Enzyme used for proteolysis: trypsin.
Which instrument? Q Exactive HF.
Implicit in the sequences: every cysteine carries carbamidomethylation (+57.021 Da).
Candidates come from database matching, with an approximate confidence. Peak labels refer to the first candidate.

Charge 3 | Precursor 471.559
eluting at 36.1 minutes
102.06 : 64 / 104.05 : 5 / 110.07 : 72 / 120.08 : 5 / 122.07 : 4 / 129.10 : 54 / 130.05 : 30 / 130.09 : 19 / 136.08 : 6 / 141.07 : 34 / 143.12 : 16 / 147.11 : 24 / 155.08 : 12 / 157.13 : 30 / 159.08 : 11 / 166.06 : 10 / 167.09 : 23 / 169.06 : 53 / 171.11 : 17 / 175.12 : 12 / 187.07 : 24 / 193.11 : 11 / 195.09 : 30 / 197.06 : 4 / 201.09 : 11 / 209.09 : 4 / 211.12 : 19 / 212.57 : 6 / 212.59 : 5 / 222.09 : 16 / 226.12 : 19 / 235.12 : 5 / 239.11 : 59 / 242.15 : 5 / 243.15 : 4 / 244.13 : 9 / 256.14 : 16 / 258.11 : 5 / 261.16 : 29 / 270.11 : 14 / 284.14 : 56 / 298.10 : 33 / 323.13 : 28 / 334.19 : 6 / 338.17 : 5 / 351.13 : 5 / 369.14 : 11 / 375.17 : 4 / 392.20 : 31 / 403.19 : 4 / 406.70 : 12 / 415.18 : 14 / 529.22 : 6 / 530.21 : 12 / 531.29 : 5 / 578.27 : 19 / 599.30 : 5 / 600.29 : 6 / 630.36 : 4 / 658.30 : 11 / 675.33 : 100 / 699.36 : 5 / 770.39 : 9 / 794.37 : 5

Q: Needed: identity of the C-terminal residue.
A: Lysine, K.

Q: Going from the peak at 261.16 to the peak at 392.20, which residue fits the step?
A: Measured gap 131.04 versus residue mass 131.04: a match to methionine (M).

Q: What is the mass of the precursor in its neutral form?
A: The expression (m/z − 1.00728) × 3 evaluates to 1411.655 Da.

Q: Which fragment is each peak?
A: 147.11 y1, 261.16 y2, 392.20 y3, 578.27 y4, 675.33 y5, 338.17 y5++, 406.70 y6++, 187.07 b2, 129.10 y1-H2O, 130.09 y1-NH3, 244.13 y2-NH3, 375.17 y3-NH3, 658.30 y5-NH3, 169.06 b2-H2O, 298.10 b3-H2O, 369.14 b4-H2O, 102.06 a1, 159.08 a2, 201.09 int. EA, 211.12 int. TH-CO, 235.12 int. HP, 239.11 int. TH, 256.14 int. PW-CO, 258.11 int. GEA, 284.14 int. PW, 415.18 int. PWM, 529.22 int. PWMN, 104.05 imm(M), 110.07 imm(H)

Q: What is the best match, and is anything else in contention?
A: EGEAITHPWMNK (confident)

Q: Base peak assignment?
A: Ion: y5. m/z: 675.33. Corresponds to the last 5 residues (PWMNK), charge 1+.